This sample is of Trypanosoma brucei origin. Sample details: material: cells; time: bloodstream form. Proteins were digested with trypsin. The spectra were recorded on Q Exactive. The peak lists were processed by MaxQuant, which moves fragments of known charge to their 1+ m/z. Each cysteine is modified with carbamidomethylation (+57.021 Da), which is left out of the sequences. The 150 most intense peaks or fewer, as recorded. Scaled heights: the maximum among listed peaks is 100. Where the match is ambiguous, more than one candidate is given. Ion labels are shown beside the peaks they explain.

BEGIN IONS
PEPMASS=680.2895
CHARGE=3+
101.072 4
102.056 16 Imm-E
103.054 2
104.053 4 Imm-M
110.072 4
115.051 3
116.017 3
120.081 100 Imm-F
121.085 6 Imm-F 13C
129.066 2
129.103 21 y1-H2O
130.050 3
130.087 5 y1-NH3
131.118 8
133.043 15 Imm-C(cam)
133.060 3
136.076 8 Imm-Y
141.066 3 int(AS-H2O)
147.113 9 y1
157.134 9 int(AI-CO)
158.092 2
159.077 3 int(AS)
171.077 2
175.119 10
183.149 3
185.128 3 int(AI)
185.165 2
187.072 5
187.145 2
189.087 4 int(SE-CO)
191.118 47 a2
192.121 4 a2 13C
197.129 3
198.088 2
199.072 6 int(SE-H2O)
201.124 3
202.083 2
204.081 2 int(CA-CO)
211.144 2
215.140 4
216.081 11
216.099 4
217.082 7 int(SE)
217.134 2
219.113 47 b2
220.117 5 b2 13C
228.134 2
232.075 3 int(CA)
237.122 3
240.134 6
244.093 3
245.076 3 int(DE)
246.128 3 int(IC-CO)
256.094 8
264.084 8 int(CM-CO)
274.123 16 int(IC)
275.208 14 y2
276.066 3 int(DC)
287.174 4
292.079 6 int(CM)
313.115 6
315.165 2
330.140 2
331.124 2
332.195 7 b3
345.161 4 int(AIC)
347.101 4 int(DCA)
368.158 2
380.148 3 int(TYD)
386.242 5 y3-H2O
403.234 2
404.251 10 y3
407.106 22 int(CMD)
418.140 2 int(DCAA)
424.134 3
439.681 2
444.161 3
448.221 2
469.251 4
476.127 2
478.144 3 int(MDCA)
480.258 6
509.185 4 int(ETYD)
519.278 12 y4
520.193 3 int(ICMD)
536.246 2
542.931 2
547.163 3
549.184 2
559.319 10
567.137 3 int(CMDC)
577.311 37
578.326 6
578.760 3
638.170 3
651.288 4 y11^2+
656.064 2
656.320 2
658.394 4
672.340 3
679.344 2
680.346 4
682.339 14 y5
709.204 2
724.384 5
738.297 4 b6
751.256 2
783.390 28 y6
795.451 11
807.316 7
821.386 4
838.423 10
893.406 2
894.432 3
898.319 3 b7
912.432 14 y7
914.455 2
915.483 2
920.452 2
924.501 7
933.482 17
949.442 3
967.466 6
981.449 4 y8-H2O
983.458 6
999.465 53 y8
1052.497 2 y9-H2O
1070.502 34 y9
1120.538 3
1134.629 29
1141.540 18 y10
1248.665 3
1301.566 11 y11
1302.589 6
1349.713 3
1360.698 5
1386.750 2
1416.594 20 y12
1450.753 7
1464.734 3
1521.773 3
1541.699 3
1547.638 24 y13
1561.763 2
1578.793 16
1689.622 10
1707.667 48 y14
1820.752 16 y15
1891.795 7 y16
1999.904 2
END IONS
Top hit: FAICMDCAASETYDEKK, very strong, 99%
Chemical formula: C85H131N21O31S3; Precursor mass error: -0.7 ppm; Matched intensity: 64%; Cleavages seen: 16 of 16; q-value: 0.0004; Source protein: phosphopyruvate hydratase (Tb10.70.4740, Q38BV6); Position in protein: 238-254; Species: Trypanosoma brucei; Observed mass: 2037.847 Da